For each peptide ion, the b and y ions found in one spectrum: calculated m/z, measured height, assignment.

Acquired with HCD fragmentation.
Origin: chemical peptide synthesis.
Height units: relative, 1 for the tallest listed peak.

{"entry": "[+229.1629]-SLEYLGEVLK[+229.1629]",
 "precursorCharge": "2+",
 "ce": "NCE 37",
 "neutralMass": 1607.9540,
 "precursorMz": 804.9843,
 "mz": [1292.766,1233.693,1179.682,1120.609,1050.640,1021.540,892.498,887.576,835.476,774.492,722.392,717.471,588.428,559.329,489.360,430.286,376.276,317.202],
 "rel_int": [0.09,0.13,0.13,0.28,0.26,0.55,0.23,0.31,0.40,0.65,0.67,0.12,0.35,1.00,0.47,0.35,0.75,0.50],
 "label": ["y9","b9","y8","b8","y7","b7","b6","y6","b5","y5","b4","y4","y3","b3","y2","b2","y1","b1"]}

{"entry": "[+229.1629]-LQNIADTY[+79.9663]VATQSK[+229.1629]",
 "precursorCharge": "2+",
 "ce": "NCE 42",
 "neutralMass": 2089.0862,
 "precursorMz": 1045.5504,
 "mz": [1206.597,985.552,884.504,862.520,769.477,763.451,698.440,692.414,591.366,585.356,471.313,463.308,376.276,343.254],
 "rel_int": [0.06,0.14,0.48,0.12,0.18,0.21,0.29,0.29,0.22,1.00,0.68,0.46,0.63,0.75],
 "label": ["y8","b7","b6","y6","b5","y5","b4","y4","y3","b3","b2","y2","y1","b1"]}

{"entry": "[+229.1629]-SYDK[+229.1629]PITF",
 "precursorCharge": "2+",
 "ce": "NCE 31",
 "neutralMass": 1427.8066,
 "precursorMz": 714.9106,
 "mz": [1162.687,1112.619,952.550,949.556,834.529,632.371,595.292,581.847,525.305,480.266,477.271,476.779,317.202,267.134,166.086],
 "rel_int": [0.02,0.09,0.11,0.08,0.72,0.80,1.00,0.68,0.14,0.06,0.17,0.36,0.13,0.06,0.07],
 "label": ["b6","y7","b4","y6","y5","b7^2","b3","b6^2","b5^2","b2","y4","b4^2","b1","y2","y1"]}